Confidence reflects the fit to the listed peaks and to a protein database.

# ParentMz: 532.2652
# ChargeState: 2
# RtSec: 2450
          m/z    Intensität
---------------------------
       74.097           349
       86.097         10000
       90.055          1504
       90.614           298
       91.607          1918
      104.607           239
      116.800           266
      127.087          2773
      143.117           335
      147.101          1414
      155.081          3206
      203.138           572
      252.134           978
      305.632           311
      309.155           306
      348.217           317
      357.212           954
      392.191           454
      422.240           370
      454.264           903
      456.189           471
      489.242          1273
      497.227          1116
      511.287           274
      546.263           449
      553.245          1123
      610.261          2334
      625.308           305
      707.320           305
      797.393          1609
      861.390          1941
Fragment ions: 86.097 is L/I immonium | 90.055 is y1 | 127.087 is a2 | 155.081 is b2 | 203.138 is y2 | 252.134 is b3 | 309.155 is b4 | 357.212 is y4 | 454.264 is y5 | 456.189 is PGPM(+15.99)G internal | 489.242 is b6-CH4SO | 511.287 is y6 | 546.263 is b7-CH4SO | 553.245 is b6 | 610.261 is b7 | 707.320 is b8 | 797.393 is b10-CH4SO | 861.390 is b10
Suggested sequence: GPPGPM(+15.99)GPPGLA, about even, 40%; alternatively GPPGPM(+15.99)GPPGIA, about even, 40%; alternatively GPPGP(+15.99)MGPPGLA, less likely, 20%

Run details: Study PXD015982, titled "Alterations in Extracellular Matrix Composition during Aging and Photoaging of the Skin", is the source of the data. The study examines how intrinsic aging and photoaging change the proteomic composition of the human dermal extracellular matrix. Skin from six donors in two groups (likely young and aged) was sampled at the hip, the inner arm (sun-protected) and the forearm (sun-exposed). Each sample was split into sequential cellular, soluble ECM and insoluble ECM fractions, which were analysed separately. The sample: organism: Homo sapiens; material: skin, forearm (sun-exposed); extract: insoluble ECM fraction (CNBr digest). Proteins were proteolysed with trypsin. Run on LTQ Orbitrap Velos, fragmented with HCD.